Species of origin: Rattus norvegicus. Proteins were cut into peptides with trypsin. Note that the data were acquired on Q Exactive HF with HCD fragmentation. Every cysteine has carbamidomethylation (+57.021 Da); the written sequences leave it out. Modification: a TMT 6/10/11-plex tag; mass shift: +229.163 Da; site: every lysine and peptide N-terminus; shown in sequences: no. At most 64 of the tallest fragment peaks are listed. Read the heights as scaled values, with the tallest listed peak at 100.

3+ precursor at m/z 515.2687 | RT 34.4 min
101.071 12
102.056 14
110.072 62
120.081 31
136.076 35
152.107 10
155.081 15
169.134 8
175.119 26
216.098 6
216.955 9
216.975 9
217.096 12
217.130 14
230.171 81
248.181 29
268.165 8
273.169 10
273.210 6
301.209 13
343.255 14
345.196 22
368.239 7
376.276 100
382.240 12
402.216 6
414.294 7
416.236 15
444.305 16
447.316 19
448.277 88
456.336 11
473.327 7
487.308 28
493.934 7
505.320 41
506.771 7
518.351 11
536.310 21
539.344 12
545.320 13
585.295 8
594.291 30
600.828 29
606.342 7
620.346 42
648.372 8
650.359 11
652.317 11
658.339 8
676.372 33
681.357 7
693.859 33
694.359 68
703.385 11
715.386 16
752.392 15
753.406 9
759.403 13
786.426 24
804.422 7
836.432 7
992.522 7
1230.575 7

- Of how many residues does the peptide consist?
  The peptide has 9 residues.

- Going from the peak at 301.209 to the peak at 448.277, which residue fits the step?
  For a gap of 147.068, the match is phenylalanine (F), with residue mass 147.068.

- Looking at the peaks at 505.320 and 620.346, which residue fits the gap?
  The observed gap, 115.026, agrees with the residue mass of aspartate (D), 115.027.

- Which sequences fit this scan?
  AFPMTM(+15.99)DEK
Estimated probability: 99%
Not ruled out: none

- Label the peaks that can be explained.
  102.056 imm. E; 120.081 imm. F; 230.171 tag ion; 273.210 a1; 301.209 b1; 376.276 y1; 448.277 b2; 487.308 y2-H2O; 493.934 parent-CH4SO³⁺; 505.320 y2; 620.346 y3; 648.372 a4; 676.372 b4; 703.385 y4-CH4SO; 759.403 b5-H2O

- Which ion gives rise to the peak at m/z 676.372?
  The ion at m/z 676.372 is b4, corresponding to the first 4 residues (AFPM), charge 1+.